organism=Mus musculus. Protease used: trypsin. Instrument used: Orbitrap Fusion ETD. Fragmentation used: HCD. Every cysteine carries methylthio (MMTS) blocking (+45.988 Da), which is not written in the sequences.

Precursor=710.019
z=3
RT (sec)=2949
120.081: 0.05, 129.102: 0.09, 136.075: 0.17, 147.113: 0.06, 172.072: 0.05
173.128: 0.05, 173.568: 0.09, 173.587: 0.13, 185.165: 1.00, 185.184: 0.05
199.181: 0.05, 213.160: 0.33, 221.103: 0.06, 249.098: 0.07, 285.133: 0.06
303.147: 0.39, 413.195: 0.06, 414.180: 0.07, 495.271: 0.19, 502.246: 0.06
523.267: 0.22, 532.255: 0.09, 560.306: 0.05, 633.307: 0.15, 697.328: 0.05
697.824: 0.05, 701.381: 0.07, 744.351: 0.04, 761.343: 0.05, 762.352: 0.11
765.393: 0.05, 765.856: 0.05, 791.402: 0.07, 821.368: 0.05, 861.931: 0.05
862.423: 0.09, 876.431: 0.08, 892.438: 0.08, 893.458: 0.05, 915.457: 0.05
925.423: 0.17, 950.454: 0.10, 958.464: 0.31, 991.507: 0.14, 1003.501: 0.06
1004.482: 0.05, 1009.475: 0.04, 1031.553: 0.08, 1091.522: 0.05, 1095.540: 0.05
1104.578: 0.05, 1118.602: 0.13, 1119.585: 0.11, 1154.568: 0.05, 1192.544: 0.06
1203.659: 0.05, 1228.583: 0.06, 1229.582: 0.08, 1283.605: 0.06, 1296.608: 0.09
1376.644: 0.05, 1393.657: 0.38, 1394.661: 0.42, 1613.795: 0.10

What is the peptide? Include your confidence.
LVSGIQHPGSAGVYETTQHF
Confidence in the match: confident, 99%

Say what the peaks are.
120.08 immonium F | 136.08 immonium Y | 185.17 a2 | 213.16 b2 | 303.15 y2 | 413.20 y3-H2O | 414.18 y3-NH3 | 532.26 y4 | 633.31 y5 | 697.33 y13(2+) | 697.82 y13(2+) iso1 | 744.35 y6-H2O | 762.35 y6 | 765.86 y14(2+) | 821.37 y15-NH3(2+) | 925.42 y7 | 958.46 y18(2+) | 1104.58 b12 | 1203.66 b13 | 1296.61 y12 | 1376.64 y13-NH3 | 1393.66 y13 | 1394.66 y13 iso1

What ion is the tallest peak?
It is a2 at m/z 185.165: the first 2 residues (LV), charge 1+, minus CO.

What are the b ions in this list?
b2, b12 and b13.

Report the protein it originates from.
Protein ERGIC-53 (Lman1, Q9D0F3), residues 424 to 443.

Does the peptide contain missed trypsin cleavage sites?
It has none.